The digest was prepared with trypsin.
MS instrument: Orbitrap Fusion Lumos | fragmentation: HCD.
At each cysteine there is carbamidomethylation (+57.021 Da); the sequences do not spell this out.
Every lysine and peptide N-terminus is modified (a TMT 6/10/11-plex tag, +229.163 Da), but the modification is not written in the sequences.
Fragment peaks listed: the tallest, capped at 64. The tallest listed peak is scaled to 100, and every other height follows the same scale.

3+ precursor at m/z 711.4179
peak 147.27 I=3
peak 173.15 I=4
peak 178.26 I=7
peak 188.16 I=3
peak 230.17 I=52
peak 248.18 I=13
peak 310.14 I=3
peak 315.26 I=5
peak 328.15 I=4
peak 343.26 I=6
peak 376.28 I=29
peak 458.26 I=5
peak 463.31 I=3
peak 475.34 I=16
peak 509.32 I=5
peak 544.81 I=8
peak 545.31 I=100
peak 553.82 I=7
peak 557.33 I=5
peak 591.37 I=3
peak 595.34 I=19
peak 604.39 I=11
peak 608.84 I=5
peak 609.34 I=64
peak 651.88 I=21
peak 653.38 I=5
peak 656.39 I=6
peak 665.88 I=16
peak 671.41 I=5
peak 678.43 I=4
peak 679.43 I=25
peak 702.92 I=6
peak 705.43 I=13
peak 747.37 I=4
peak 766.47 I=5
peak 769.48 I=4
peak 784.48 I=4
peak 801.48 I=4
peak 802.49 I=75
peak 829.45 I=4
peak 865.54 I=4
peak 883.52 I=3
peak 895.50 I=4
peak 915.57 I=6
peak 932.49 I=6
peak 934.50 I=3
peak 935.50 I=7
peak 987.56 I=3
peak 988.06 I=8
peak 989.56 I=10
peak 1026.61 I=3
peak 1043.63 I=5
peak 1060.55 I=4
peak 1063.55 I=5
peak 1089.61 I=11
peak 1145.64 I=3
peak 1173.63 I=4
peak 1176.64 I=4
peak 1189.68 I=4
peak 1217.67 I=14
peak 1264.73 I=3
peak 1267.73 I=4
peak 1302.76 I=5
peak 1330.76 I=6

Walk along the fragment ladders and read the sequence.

Since the precursor at m/z 711.4179 has charge 3+, its neutral mass is 2131.232 Da.

y-ion ladder, read starting at the C-terminus, from H2O plus a proton (19.018):
y1 376.28: +357.26 = K(+229.16)
y2 475.34: +99.06 = V
y3 604.39: +129.05 = E
y4 705.43: +101.04 = T
y5 802.49: +97.06 = P
y6 915.57: +113.08 = L/I
y7 1043.63: +128.06 = Q
The last y ion falls 1088.61 short of MH+, which corresponds to a stretch of undetermined residues

b ladder from the N-terminus, baseline proton = 1.007:
b1 343.26: +342.25 = L/I with the terminal +229.16
b ion 1089.61: +746.35 = a stretch of undetermined residues
b ion 1217.67: +128.06 = Q
b ion 1330.76: +113.09 = L/I

Partial sequence: L<746.35>QLPTEVK. Leu and Ile weigh the same, so both are written L.

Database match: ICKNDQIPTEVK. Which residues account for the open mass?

C(cam)K(tmt)ND weighs 746.358, for the gap of 746.35.
Total: 2131.228 Da calculated, 2131.232 Da from the precursor.

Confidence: confident
Peak identities: y1 at 376.28; y2 at 475.34; y3 at 604.39; y4 at 705.43; y5 at 802.49; y6 at 915.57; y7 at 1043.63; y11^2 at 895.50; b1 at 343.26; b5 at 1089.61; b5^2 at 545.31; b6 at 1217.67; b6^2 at 609.34; b7 at 1330.76; b7^2 at 665.88; b10^2 at 829.45; y5-H2O at 784.48; y7-NH3 at 1026.61; a1 at 315.26; a6 at 1189.68; a7 at 1302.76; int. PTE-H2O at 310.14; int. PTE at 328.15; int. CKND at 747.37; whole tag at 230.17